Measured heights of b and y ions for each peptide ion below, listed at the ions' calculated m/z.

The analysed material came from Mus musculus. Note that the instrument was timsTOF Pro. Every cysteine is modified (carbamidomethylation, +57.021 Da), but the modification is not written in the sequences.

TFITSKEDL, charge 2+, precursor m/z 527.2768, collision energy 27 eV
362.207 23 b3
463.255 6 b4
504.266 21 y4
591.298 63 y5
692.346 100 y6
805.430 80 y7
807.425 22 b7
922.452 27 b8
952.499 32 y8

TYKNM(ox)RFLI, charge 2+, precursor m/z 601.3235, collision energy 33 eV
392.254 67 y3
507.256 54 b4
548.355 38 y4
695.391 69 y5
809.434 100 y6
937.529 56 y7

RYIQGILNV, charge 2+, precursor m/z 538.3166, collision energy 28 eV
320.172 24 b2
345.213 32 y3
433.256 29 b3
515.319 9 y5
561.314 44 b4
618.336 63 b5
643.377 14 y6
731.420 100 b6
756.461 22 y7
844.504 46 b7
958.547 33 b8

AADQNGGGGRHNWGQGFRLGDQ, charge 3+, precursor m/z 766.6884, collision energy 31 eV
386.167 45 b4
500.210 59 b5
557.231 24 b6
568.253 58 b12++
588.310 100 y5
661.293 50 b13++
689.803 50 b14++
753.833 44 b15++
782.343 47 b16++
792.400 35 y7
871.417 42 y16++
899.928 47 y17++
920.458 57 y8
956.949 17 y18++
977.480 38 y9
1020.978 18 y19++
1021.456 18 b11
1078.492 36 y20++

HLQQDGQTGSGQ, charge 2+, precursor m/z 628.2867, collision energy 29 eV
348.151 100 y4
577.258 36 y6
622.294 78 b5
679.316 73 b6
807.374 69 b7
908.422 39 b8
965.444 42 b9
1052.476 86 b10

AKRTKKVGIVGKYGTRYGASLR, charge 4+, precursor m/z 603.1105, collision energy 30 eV
356.240 33 b3
357.243 41 b6++
406.777 64 b7++
435.288 46 b8++
490.767 61 y9++
491.830 71 b9++
503.294 42 y5
541.364 61 b10++
569.875 78 b11++
572.299 65 y10++
585.383 40 b5
633.922 53 b12++
636.346 29 y11++
664.857 95 y12++
666.357 62 y6
713.478 35 b6
714.391 100 y13++
715.454 6 b13++
770.933 53 y14++
799.444 65 y15++
812.547 25 b7
848.978 45 y16++
869.568 37 b8